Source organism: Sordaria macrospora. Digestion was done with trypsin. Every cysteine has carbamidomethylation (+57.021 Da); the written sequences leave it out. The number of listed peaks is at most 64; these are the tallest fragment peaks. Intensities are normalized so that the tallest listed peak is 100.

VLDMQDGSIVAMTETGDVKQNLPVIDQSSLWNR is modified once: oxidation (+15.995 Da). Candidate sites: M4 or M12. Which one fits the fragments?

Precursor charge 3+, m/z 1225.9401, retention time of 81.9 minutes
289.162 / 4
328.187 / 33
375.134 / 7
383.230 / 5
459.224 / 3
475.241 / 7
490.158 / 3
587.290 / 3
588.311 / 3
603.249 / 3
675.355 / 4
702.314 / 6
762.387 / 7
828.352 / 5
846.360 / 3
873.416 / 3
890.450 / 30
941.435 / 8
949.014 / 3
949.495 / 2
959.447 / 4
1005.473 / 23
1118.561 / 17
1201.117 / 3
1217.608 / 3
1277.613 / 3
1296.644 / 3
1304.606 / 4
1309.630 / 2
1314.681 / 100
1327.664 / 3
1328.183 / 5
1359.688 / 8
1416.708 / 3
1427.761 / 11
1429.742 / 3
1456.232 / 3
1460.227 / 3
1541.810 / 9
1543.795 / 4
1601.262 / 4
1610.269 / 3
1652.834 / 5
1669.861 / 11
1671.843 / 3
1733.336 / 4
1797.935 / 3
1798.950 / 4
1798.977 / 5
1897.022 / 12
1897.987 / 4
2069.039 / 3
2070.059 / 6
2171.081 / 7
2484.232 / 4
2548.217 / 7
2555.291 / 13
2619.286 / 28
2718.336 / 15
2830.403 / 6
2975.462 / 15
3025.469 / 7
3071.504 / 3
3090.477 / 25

The modification lies on M12, hence VLDMQDGSIVAM(ox)TETGDVKQNLPVIDQSSLWNR. The site that agrees with b(6) at 702.314, b(9) at 959.447 and y(25) at 2830.403 is M12 and not M4.

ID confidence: very high, 99%
Fragment annotation:
- 289.16: y(2)
- 328.19: b(3)
- 375.13: int. DMQ
- 459.22: b(4)
- 475.24: y(3)
- 490.16: int. DMQD
- 587.29: b(5)
- 675.36: y(5)
- 702.31: b(6)
- 762.39: y(6)
- 828.35: b(8)-18
- 846.36: b(8)
- 873.42: y(7)-17
- 890.45: y(7)
- 941.44: b(9)-18
- 949.01: y(16)(2+)
- 959.45: b(9)
- 1005.47: y(8)
- 1118.56: y(9)
- 1217.61: y(10)
- 1296.64: y(11)-18
- 1309.63: y(23)(2+)
- 1314.68: y(11)
- 1327.66: b(25)-17(2+)
- 1427.76: y(12)
- 1541.81: y(13)
- 1601.26: b(30)(2+)
- 1652.83: y(14)-17
- 1669.86: y(14)
- 1797.94: y(15)
- 1798.95: y(15) M+1
- 1897.02: y(16)
- 2069.04: y(18)
- 2070.06: y(18) M+1
- 2830.40: y(25)
- 3071.50: b(29)-17